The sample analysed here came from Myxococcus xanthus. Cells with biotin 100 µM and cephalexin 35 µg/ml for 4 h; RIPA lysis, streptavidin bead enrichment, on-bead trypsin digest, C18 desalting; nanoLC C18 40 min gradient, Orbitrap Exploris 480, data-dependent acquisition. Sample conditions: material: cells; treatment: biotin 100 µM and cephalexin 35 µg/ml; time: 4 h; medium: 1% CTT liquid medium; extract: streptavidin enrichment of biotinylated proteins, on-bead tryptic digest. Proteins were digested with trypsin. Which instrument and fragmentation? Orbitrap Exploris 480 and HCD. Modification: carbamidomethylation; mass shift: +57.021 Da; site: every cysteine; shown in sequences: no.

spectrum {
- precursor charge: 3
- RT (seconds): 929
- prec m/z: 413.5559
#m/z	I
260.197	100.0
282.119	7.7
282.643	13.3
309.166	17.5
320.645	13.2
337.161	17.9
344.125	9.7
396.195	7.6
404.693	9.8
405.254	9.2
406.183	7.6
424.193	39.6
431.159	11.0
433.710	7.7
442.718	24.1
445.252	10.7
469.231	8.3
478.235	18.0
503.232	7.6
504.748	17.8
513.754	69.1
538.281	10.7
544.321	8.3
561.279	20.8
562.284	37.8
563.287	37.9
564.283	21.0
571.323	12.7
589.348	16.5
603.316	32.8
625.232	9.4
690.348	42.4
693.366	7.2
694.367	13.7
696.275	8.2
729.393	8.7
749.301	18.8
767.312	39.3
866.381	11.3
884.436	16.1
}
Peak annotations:
260.20: y2+
603.32: y5+
690.35: y6+
884.44: y8+
442.72: y8++
478.24: y9++
513.75: y10++
563.29: y11++
337.16: y6-NH3++
433.71: y8-H2O++
469.23: y9-H2O++
504.75: y10-H2O++
282.12: internal-GHS
344.13: internal-PMD
431.16: internal-SPMD
Rank 1: LVAAGHSPMDLK [99%]
Modifications: none; Chemical formula: C54H91N15O16S; Monoisotopic mass: 1237.6489 Da; Explained intensity: 53%; Bonds covered: 7 of 11; Protein: Chaperonin GroEL 1 (groEL1, Q1D3Y5); Position in protein: 106-117; Observed mass: 1237.646 Da; Stretches of unproven order: G5-H6, P8-D10, L11-K12